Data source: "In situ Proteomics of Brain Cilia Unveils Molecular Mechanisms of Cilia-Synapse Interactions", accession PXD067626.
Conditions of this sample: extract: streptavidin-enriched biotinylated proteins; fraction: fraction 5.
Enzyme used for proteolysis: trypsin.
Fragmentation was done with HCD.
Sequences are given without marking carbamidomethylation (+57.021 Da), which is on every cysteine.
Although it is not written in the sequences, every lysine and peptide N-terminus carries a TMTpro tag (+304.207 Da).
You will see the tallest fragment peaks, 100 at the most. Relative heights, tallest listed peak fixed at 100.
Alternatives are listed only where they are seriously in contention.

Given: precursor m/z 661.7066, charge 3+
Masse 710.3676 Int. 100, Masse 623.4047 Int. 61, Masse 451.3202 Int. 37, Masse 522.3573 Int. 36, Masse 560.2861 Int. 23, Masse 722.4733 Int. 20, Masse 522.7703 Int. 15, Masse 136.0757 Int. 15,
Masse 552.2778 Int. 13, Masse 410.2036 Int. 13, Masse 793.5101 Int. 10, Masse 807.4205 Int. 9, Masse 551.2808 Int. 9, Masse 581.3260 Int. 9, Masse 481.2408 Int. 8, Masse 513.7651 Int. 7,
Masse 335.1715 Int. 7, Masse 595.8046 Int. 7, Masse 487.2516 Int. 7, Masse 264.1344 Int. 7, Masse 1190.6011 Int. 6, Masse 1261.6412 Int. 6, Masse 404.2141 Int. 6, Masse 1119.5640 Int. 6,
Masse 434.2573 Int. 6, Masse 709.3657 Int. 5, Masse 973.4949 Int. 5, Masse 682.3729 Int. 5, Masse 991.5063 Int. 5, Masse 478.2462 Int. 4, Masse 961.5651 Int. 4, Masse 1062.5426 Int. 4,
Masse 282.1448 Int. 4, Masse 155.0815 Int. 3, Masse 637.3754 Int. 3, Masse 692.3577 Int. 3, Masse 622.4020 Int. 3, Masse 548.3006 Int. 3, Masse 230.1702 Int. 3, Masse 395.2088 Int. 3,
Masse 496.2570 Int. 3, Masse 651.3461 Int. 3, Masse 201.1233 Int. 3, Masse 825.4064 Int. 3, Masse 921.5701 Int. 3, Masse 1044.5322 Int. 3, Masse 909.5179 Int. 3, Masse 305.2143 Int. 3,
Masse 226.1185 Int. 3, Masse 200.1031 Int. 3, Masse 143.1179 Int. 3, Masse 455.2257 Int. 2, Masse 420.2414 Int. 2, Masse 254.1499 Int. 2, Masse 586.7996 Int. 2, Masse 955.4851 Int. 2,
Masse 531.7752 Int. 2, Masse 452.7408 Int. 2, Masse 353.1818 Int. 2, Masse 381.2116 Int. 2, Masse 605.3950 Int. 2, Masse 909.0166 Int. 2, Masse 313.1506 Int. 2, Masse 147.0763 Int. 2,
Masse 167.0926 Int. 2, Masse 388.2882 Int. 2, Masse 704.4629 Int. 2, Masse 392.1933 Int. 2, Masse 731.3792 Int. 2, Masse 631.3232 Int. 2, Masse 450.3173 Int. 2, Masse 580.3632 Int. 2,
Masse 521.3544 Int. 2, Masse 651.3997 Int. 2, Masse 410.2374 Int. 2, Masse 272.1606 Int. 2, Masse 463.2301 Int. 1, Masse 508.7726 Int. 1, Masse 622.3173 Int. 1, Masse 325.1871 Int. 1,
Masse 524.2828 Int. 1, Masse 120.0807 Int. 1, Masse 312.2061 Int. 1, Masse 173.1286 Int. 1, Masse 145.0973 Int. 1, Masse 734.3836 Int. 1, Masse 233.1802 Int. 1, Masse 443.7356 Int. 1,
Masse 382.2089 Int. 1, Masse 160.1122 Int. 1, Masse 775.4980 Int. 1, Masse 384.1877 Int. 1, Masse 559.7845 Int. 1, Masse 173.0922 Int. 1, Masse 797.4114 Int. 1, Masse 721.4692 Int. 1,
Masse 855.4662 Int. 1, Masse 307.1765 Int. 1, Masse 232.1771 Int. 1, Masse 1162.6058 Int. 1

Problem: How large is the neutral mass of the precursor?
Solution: 1982.098 Da [(m/z − 1.00728) × 3].

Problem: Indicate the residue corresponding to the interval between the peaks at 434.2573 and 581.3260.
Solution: Gap: 147.0687 | Match: phenylalanine (F) | Residue mass: 147.0684

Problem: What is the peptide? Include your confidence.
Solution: EFEPPSAGAAVTAK 0.99

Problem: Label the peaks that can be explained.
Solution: immonium F (120.0807), int. TA-CO (145.0973), int. TA-H2O (155.0815), int. TA (173.0922), int. VT-CO (173.1286), int. AGA (200.1031), int. VT (201.1233), int. AVT-H2O (254.1499), int. PPS-H2O (264.1344), int. AVT (272.1606), int. PPS (282.1448), intact tag (305.2143), y3²⁺ (312.2061), int. PSAG (313.1506), int. PPSA (353.1818), int. PSAGA (384.1877), int. PPSAG (410.2036), b1 (434.2573), y1 (451.3202), int. PSAGAA (455.2257), int. PPSAGA (481.2408), y2 (522.3573), b2 (581.3260), y3-H2O (605.3950), y3 (623.4047), y11²⁺ (637.3754), a3 (682.3729), b3-H2O (692.3577), y4-H2O (704.4629), b3 (710.3676), y4 (722.4733), y5-H2O (775.4980), y5 (793.5101), b4 (807.4205), y7 (921.5701), b6-H2O (973.4949), b6 (991.5063), b7-H2O (1044.5322), b7 (1062.5426), b8 (1119.5640), a9 (1162.6058), b9 (1190.6011), b10 (1261.6412)

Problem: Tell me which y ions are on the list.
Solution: y1, y2, y3, y4, y5, y7 and y11.

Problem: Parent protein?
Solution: Endoplasmic reticulum junction formation protein lunapark (Lnpk, Q7TQ95), residues 148 to 161.

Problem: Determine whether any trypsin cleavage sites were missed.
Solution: No missed cleavages.